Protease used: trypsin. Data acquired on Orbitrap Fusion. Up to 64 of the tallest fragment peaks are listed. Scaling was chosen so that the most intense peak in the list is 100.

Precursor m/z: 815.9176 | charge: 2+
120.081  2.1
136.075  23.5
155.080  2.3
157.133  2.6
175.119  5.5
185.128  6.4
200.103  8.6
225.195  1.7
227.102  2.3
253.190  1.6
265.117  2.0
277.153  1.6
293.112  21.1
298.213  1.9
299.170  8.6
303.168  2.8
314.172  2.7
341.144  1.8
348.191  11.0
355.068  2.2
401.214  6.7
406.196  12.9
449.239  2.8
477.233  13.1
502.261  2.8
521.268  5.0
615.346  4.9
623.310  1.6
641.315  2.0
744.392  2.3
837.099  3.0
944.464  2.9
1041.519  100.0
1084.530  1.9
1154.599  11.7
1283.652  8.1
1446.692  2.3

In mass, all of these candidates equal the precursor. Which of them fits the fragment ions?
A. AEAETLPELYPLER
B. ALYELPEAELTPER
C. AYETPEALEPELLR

B, that is, ALYELPEAELTPER. b and y ion matches: 1 for A, 13 for B and 1 for C.

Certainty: secure
Peak annotations:
m/z 175.119: y1
m/z 401.214: y3
m/z 502.261: y4
m/z 615.346: y5
m/z 744.392: y6
m/z 944.464: y8
m/z 1041.519: y9
m/z 521.268: y9^2
m/z 1154.599: y10
m/z 1283.652: y11
m/z 185.128: b2
m/z 348.191: b3
m/z 477.233: b4
m/z 157.133: a2
m/z 449.239: a4
m/z 227.102: PE internal
m/z 265.117: YE-28 internal
m/z 277.153: LY internal
m/z 293.112: YE internal
m/z 314.172: AEL internal
m/z 406.196: LYE internal
m/z 641.315: PEAELT internal
m/z 136.075: immonium Y